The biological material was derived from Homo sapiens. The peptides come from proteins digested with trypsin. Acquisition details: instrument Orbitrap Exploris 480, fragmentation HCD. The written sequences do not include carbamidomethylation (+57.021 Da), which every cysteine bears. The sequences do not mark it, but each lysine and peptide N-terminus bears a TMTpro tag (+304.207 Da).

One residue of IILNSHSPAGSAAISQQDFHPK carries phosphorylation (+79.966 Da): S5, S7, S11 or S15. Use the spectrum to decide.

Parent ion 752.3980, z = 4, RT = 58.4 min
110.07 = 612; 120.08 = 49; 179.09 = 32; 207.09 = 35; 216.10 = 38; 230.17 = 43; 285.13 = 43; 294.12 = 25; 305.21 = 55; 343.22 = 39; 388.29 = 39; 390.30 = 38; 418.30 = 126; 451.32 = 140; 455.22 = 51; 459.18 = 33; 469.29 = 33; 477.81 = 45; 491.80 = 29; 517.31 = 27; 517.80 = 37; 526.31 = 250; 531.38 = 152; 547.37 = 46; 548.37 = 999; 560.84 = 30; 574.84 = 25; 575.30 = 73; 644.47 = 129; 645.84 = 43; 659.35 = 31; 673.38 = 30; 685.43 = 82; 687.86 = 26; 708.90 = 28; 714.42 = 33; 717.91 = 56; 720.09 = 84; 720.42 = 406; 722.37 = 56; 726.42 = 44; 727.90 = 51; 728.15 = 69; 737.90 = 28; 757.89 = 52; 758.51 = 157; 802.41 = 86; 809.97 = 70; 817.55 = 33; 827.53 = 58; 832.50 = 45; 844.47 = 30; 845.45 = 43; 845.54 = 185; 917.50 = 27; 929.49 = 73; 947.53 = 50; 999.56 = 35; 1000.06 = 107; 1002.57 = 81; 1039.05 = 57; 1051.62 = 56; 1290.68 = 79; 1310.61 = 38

A fit to b6^2 at 491.80 and b5 at 845.54 is obtained with S7 and not with S5. The site that agrees with b7^2 at 575.30, y13^2 at 845.45 and y15^2 at 929.49 is S7 and not S11. The ion evidence from b7^2 at 575.30, b13^2 at 802.41 and y8 at 1290.68 matches a modified S7 and not a modification on S15. Site assignment: S7 (IILNSHS[Phospho]PAGSAAISQQDFHPK).

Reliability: confident, 99%
Marked peaks: 110.07 H immonium | 120.08 F immonium | 216.10 int(SQ) | 285.13 int(FH) | 305.21 cleaved tag | 343.22 y3^2 | 390.30 a1 | 418.30 b1 | 451.32 y1 | 455.22 int(PAGSAA) | 459.18 int(SQQD) | 491.80 b6^2 | 526.31 b7-H3PO4^2 | 531.38 b2 | 548.37 y2 | 574.84 b8-H3PO4^2 | 575.30 b7^2 | 644.47 b3 | 645.84 y8^2 | 659.35 b9^2 | 685.43 y3 | 687.86 b10^2 | 717.91 b12-H3PO4^2 | 722.37 b11-H2O^2 | 727.90 parent-H3PO4^4 | 728.15 parent-H3PO4^4 13C | 737.90 y10^2 | 757.89 b12-H2O^2 | 758.51 b4 | 802.41 b13^2 | 809.97 b14-H3PO4^2 | 817.55 a5 | 827.53 b5-H2O | 832.50 y4 | 845.45 y13^2 | 845.54 b5 | 929.49 y15^2 | 947.53 y5 | 1039.05 b18-H3PO4^2 | 1051.62 b7-H3PO4 | 1290.68 y8